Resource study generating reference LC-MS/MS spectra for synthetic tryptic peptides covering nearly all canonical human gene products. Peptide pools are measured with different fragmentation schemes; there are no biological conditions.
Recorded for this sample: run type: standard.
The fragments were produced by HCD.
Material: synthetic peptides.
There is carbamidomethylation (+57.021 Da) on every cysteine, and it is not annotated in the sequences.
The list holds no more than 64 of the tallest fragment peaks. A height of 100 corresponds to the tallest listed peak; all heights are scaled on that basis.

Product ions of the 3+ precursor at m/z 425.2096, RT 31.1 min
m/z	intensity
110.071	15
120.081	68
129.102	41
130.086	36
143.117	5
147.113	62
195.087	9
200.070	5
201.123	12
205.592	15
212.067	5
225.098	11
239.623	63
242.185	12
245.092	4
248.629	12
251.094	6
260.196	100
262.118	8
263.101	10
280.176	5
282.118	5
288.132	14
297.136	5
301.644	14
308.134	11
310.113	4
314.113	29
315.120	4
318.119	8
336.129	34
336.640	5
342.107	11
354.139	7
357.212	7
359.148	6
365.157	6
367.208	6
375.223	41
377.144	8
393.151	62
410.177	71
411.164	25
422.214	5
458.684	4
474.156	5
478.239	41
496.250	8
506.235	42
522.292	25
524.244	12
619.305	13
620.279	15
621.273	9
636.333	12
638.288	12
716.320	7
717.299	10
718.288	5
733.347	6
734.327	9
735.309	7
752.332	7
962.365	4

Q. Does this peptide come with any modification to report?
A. No modifications to list.

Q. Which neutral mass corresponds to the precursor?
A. 1272.607 Da; that is (m/z − 1.00728) times 3.

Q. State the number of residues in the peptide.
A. Length: 11 residues.

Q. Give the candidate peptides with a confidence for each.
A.
- ESHGINNFDLK (prob. 99%)

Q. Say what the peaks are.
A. 110.071 (imm. H), 120.081 (imm. F), 129.102 (y1-H2O), 130.086 (y1-NH3), 147.113 (y1), 195.087 (HG internal), 225.098 (SH internal), 242.185 (y2-H2O), 260.196 (y2), 262.118 (NF internal), 263.101 (FD internal), 282.118 (SHG internal), 336.129 (b3-H2O), 354.139 (b3), 357.212 (y3-H2O), 375.223 (y3), 377.144 (NFD internal), 393.151 (b4-H2O), 411.164 (b4), 422.214 (HGIN internal), 496.250 (a5), 506.235 (b5-H2O), 522.292 (y4), 524.244 (b5), 619.305 (y5-NH3), 620.279 (b6-H2O), 636.333 (y5), 638.288 (b6), 733.347 (y6-NH3), 734.327 (b7-H2O), 735.309 (b7-NH3), 752.332 (b7)

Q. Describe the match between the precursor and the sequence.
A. The calculated value is m/z 425.2106, and the resulting error is -2.3 ppm.

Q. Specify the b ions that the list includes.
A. b3, b4, b5, b6 and b7.

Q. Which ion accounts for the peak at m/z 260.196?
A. Ion: y2. m/z: 260.196. Corresponds to the last 2 residues (LK), charge 1+.